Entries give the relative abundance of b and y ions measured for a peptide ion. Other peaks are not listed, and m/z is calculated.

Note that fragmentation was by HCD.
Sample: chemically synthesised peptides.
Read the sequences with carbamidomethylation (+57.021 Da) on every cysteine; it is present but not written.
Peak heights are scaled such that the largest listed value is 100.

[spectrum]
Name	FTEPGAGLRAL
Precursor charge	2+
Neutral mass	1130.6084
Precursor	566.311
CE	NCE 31
#peak_mz	I(rel) [%]	ion
132.102	2.4	y1
203.139	2.2	y2
249.123	8.5	b2
300.695	0.5	y6(2+)
359.240	2.7	y3
377.732	36.7	y8(2+)
378.166	1.4	b3
472.324	2.6	y4
529.346	17.3	y5
600.383	6.3	y6
603.277	0.4	b6
657.404	20.6	y7
754.457	100.0	y8
883.500	15.5	y9
984.547	4.3	y10

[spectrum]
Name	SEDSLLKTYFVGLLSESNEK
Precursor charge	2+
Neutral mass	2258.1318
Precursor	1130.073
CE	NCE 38
#peak_mz	I(rel) [%]	ion
147.113	32.1	y1
217.082	93.7	b2
276.155	32.4	y2
332.109	82.6	b3
390.198	33.5	y3
419.141	100.0	b4
477.230	87.1	y4
532.225	44.8	b5
606.273	30.0	y5
645.309	20.9	b6
693.305	83.5	y6
806.389	49.3	y7
874.452	23.3	b8
919.473	6.5	y8
976.495	72.8	y9
1075.563	24.5	y10
1222.631	19.8	y11
1340.673	6.4	b12
1385.695	4.6	y12
1486.742	14.6	y13

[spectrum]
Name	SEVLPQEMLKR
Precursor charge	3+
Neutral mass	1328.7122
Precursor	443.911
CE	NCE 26
#peak_mz	I(rel) [%]	ion
175.119	2.3	y1
217.082	26.7	b2
274.173	0.1	y4(2+)
303.214	0.7	y2
316.150	8.8	b3
338.694	0.1	y5(2+)
402.723	1.6	y6(2+)
416.298	0.9	y3
429.234	0.9	b4
451.250	100.0	y7(2+)
507.792	27.1	y8(2+)
557.326	23.3	y9(2+)
621.847	1.4	y10(2+)
676.381	5.2	y5
804.440	4.0	y6
901.492	13.3	y7

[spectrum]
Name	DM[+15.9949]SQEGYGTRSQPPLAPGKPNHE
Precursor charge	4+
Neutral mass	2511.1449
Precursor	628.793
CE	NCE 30
#peak_mz	I(rel) [%]	ion
148.060	41.0	y1
263.070	50.2	b2
285.119	10.1	y2
350.102	6.5	b3
389.696	100.0	y7(2+)
425.214	17.2	y8(2+)
496.215	34.1	y4
530.283	10.2	y10(2+)
562.629	8.0	y16(3+)
578.809	42.2	y11(2+)
616.983	11.2	y17(3+)
624.310	11.6	y5
635.990	18.2	y18(3+)
678.778	25.2	b12(2+)
679.005	13.8	y19(3+)
681.331	9.1	y6
750.701	11.7	y21(3+)
778.384	97.2	y7
843.440	11.4	y16(2+)
849.421	21.0	y8
953.482	10.8	y18(2+)
1018.003	14.4	y19(2+)
1059.558	15.0	y10

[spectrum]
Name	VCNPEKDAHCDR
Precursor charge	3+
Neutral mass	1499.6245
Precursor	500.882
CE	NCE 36
#peak_mz	I(rel) [%]	ion
175.119	100.0	y1
260.106	21.0	b2
450.177	28.0	y3
451.201	20.4	y7(2+)
564.249	79.1	y9(2+)
587.235	39.0	y4
658.273	59.2	y5
701.285	25.9	y11(2+)
773.299	71.7	y6
901.394	39.3	y7
1127.490	31.8	y9